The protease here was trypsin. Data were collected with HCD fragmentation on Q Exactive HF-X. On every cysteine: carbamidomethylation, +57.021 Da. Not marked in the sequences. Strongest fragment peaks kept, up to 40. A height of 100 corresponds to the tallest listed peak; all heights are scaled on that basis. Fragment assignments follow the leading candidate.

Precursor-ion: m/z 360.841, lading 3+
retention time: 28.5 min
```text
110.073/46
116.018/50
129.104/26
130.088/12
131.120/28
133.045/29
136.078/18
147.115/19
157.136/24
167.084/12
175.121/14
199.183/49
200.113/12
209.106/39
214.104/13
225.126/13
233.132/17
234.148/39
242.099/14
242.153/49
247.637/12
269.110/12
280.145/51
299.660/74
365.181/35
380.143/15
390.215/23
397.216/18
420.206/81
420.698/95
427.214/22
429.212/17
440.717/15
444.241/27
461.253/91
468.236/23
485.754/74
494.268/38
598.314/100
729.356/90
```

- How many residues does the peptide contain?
  Length: 9 residues.

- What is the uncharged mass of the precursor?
  From (m/z − 1.00728) × 3 we get 1079.501 Da.

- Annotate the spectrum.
  y1 +K = 147.115, y2 +S = 234.148, y3 +Y = 397.216, y4 +P = 494.268, y4++ = 247.637, b2 +AH = 209.106, b3 +A = 280.145, b4 +F = 427.214, y1-H2O = 129.104, y1-NH3 = 130.088, imm(H) = 110.073, imm(C(cam)) = 133.045, imm(Y) = 136.078

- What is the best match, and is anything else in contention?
  AHAFCPYSK
How sure: 0.99
Next best: none

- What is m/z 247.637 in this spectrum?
  mz=247.637; ion=y4++; description=the last 4 residues (PYSK), charge 2+

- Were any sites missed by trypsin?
  No, none.